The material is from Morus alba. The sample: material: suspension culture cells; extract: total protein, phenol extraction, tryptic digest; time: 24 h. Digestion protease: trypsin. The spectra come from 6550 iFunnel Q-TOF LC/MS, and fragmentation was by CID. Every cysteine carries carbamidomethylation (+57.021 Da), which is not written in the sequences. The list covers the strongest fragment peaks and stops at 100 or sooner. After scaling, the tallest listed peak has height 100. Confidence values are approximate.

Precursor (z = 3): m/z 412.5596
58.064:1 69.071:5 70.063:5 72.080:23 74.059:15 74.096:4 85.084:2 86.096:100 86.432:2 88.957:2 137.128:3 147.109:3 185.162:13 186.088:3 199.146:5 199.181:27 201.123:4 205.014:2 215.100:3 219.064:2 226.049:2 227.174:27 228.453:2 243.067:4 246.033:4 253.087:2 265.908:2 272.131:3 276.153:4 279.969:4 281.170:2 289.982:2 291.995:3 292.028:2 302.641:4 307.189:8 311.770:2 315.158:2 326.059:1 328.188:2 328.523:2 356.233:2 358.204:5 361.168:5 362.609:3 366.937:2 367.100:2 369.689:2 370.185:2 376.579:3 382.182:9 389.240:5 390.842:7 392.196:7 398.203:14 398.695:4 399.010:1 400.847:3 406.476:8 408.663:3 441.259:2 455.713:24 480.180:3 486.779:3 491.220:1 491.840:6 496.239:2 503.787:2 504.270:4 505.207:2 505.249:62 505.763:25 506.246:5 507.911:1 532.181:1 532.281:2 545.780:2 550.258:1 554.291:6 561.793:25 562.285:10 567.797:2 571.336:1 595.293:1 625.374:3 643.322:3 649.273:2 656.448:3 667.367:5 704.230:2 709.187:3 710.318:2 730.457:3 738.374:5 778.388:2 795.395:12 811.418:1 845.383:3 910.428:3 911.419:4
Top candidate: ILVDGPHDIEK 99%
PTMs: none; Monoisotopic mass: 1234.6558 Da; Mass error: +1.0 ppm; Bond coverage: 9 of 10; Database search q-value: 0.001; Residues the ladder does not order: P6-H7
Peak annotations: y1 147.109 | y1^2+ 74.059 | y2 276.153 | y3 389.240 | y4 504.270 | y6 738.374 | y6^2+ 369.689 | y7 795.395 | y7^2+ 398.203 | y8 910.428 | y8^2+ 455.713 | y9^2+ 505.249 | y10^2+ 561.793 | b2 227.174 | y9-H2O^2+ 496.239 | a2 199.181 | int VD 215.100 | immonium P 70.063 | immonium V 72.080 | immonium L/I 86.096